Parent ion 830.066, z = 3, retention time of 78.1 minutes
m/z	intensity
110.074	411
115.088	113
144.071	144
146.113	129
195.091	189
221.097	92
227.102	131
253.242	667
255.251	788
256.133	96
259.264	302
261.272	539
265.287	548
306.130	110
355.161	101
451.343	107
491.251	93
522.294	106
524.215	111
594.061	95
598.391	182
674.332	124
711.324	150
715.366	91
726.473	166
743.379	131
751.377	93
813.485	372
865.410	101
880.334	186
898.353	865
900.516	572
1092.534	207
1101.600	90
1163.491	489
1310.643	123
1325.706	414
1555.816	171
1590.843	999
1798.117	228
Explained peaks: 598.391 y2 +FK[TMTpro]; 813.485 y4 +SQ; 900.516 y5 +S; 1325.706 y9; 1590.843 y12 +PPA; 898.353 b8; 1163.491 b11 +PPA; 880.334 b8-H2O; 227.102 EP internal; 355.161 PQE internal; 110.074 immonium H
Match: [Acetyl]-ADTHSQSEPPAPQEASSQFK[TMTpro] [90%]
Bond coverage: 5 of 19 | Source protein: Kanadaptin (Slc4a1ap, G3GW95) | Order taken from the database: A1-E8, P9-A11, P12-A15, S17-Q18, F19-K20

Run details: The sample originates from Cricetulus griseus. Protein digestion was performed with trypsin. Spectrometer: timsTOF Pro.